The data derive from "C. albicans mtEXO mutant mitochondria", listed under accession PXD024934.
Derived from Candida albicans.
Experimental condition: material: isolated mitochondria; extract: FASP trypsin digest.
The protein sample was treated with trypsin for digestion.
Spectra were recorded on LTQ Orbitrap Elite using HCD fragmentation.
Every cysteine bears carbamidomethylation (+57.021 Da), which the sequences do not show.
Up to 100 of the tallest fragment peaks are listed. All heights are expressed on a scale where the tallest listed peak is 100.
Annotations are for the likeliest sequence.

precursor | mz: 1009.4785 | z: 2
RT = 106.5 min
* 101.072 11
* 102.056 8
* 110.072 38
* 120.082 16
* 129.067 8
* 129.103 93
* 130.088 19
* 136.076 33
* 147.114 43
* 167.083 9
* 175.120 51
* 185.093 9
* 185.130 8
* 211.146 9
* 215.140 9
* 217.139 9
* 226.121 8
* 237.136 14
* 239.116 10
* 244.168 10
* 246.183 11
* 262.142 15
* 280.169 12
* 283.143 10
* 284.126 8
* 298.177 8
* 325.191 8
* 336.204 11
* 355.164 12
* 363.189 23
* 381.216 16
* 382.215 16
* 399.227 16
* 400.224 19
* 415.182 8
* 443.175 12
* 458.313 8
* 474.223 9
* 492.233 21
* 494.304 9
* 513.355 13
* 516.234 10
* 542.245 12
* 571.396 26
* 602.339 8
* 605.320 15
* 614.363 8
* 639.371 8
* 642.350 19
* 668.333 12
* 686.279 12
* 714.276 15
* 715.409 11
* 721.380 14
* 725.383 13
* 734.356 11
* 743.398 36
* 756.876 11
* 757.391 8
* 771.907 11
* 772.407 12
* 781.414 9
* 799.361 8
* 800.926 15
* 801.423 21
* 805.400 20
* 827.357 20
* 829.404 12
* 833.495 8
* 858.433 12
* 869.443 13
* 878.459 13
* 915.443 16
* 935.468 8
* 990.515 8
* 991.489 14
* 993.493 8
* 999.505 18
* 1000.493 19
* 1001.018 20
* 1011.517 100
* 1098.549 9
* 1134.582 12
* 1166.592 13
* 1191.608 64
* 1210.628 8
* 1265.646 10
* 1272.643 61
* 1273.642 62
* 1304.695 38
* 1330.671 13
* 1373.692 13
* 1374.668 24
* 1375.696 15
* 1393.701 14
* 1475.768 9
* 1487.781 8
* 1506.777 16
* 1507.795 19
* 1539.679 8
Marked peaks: y1 +R at 175.120 | y4 +ALV at 458.313 | y5 +I at 571.396 | y7 +FD at 833.495 | y10 +GED at 1134.582 | y11 +G at 1191.608 | y12 +L at 1304.695 | y13²⁺ +H at 721.380 | y14²⁺ +T at 771.907 | y17²⁺ +N[Deamidated]GD at 915.443 | b7 at 714.276 | b8 +L at 827.357 | a7 at 686.279 | a8 at 799.361 | Imm-E at 102.056 | Imm-H at 110.072 | Imm-F at 120.082 | y14²⁺ 13C at 772.407
Assignment: STN[Deamidated]GDTHLGGEDFDIALVR
Estimated probability: 85%
Mass error: +1.8 ppm | Share of listed intensity explained: 22% | Cleavages seen: 10 of 18 | Organism: Candida albicans | Stretches of unproven order: S1-T2, N3-D5, G10-D12, F13-D14, A16-V18